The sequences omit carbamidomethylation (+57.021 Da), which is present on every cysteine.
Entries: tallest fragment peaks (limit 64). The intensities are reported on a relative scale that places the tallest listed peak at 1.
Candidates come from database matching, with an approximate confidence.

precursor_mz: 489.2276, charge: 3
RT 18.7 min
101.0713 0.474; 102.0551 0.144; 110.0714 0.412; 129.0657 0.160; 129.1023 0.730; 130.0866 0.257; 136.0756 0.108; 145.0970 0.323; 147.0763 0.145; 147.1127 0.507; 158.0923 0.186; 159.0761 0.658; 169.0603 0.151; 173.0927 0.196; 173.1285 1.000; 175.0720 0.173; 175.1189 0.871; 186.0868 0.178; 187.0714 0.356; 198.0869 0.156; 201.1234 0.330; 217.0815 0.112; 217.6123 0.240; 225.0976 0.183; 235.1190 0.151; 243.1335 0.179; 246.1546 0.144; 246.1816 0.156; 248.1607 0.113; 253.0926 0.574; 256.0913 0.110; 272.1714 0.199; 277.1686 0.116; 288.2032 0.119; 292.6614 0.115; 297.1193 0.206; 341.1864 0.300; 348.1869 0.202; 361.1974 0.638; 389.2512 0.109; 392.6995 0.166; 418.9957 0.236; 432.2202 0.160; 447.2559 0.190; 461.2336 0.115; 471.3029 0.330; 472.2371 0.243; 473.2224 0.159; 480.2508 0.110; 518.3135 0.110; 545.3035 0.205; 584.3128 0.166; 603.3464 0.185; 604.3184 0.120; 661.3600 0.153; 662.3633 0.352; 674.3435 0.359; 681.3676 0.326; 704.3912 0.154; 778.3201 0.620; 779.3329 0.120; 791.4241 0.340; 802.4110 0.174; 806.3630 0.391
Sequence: N[Deamidated]HTDSAGTPHVSGGK (0.90)
Modified residues: deamidation on N1 | Molecular formula: C59H92N20O24 | Source protein: Sickle tail protein homolog (KIAA1217, Q5T5P2) | Protein's organism: Homo sapiens | Order taken from the database: N1-H2, T3-T8, S12-G14
Peak assignments:
* 110.0714 = H immonium
* 129.1023 = y1-H2O
* 130.0866 = y1-NH3
* 147.1127 = y1
* 169.0603 = b3-NH3++
* 225.0976 = a2
* 253.0926 = b2
* 292.6614 = y6++
* 341.1864 = y7++
* 348.1869 = y4
* 447.2559 = y5
* 584.3128 = y6
* 681.3676 = y7

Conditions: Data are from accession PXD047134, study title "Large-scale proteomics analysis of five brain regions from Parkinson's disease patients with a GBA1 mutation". The sample under study is from Homo sapiens. Sample details: material: brain tissue; clinical group: idiopathic Parkinson's disease. Protease: trypsin. Mass spectrometer Q Exactive HF, fragmentation HCD.